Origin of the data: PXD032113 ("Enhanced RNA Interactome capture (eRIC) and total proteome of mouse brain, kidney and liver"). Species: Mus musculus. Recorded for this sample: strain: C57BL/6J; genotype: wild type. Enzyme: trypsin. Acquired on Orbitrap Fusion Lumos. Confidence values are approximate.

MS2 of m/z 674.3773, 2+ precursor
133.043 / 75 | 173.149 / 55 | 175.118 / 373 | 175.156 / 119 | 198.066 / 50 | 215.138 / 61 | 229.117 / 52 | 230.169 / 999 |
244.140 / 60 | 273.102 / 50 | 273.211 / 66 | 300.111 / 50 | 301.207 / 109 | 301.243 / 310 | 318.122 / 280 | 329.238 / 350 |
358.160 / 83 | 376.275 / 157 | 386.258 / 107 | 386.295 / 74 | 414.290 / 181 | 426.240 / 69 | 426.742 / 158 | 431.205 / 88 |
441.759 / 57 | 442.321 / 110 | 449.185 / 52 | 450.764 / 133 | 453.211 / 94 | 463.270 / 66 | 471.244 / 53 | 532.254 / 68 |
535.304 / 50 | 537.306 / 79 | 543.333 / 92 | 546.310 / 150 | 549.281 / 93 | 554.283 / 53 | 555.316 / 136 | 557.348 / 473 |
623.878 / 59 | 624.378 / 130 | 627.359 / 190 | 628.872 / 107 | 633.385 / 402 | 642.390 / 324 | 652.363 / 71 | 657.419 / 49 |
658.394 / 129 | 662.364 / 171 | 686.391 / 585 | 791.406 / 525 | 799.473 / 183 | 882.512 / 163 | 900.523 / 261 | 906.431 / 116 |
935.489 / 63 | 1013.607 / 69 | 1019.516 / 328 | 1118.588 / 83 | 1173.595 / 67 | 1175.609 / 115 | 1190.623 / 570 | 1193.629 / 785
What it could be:
  (tmt)-VLDEITLC(cam)R (confidence 50%)
  (tmt)-VLDELTLC(cam)R (confidence 50%)
I/L variants: identical fragment masses.
Precursor neutral mass: 1346.740 Da
Marked peaks, assuming the first:
ion	m/z
imm(C(cam))	133.04
y1	175.12
IT internal	215.14
LD internal	229.12
intact tag	230.17
a1	301.24
y2-17	318.12
b1	329.24
LDE internal	358.16
y3-17	431.21
b2	442.32
LDEI internal	471.24
y4-17	532.25
y4	549.28
b3	557.35
a4	658.39
y5	662.36
b4	686.39
y6	791.41
b5	799.47
b6-18	882.51
b6	900.52
y7	906.43
b7	1013.61
y8	1019.52